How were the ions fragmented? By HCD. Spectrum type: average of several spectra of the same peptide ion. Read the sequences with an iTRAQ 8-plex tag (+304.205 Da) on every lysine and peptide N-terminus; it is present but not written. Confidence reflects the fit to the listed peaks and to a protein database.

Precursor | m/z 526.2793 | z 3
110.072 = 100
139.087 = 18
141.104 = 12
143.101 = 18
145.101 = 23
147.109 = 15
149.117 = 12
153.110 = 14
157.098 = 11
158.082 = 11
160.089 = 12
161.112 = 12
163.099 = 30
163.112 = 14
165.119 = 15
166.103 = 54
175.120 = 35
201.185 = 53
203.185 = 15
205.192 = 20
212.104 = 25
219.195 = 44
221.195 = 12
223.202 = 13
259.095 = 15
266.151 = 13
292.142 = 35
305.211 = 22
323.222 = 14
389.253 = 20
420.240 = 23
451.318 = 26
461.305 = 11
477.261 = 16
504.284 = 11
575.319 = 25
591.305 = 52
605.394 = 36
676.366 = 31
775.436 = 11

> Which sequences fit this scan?
DGNPNVTADITR
Chance of being right: 99%

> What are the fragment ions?
175.120 y1; 305.211 cleaved tag; 389.253 y3; 420.240 b1; 477.261 b2; 504.284 y4; 575.319 y5; 591.305 b3; 676.366 y6; 775.436 y7

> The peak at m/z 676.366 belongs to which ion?
Identity of m/z 676.366: y6 - the last 6 residues (TADITR), charge 1+.

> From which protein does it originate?
Phosphoenolpyruvate carboxylase (ppc, P00864), residues 254 to 265.

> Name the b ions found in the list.
b1, b2 and b3.

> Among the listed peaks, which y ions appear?
y1, y3, y4, y5, y6 and y7.